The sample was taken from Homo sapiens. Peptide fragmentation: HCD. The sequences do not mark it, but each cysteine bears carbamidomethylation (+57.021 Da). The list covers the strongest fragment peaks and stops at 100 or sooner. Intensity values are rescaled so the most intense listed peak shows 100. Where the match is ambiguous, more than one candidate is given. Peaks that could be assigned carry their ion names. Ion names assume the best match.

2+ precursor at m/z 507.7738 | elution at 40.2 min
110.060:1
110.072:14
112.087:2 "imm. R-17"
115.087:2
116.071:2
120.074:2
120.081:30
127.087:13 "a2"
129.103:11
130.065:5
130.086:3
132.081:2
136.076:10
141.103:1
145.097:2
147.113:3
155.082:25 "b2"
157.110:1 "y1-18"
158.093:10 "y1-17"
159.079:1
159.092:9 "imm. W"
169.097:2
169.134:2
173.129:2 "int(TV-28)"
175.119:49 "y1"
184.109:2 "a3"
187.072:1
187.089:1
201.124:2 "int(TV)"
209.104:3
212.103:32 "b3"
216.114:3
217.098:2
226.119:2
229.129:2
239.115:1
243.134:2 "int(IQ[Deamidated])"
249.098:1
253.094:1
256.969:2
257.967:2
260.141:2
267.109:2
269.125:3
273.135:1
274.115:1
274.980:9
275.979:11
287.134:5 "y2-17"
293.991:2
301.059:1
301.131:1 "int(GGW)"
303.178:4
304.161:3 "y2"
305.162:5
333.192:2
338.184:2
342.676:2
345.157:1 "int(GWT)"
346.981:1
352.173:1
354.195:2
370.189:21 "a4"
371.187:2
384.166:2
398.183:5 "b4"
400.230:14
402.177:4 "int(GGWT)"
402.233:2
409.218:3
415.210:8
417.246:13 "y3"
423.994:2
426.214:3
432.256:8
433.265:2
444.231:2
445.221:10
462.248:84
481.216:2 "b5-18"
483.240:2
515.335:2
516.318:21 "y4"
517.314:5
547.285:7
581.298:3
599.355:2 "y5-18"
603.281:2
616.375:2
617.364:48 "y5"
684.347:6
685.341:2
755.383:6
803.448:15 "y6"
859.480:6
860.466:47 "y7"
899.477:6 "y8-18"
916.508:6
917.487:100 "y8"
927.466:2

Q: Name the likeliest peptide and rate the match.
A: PGGWTVIQ[Deamidated]R [0.99]

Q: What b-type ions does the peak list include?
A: b2, b3 and b4.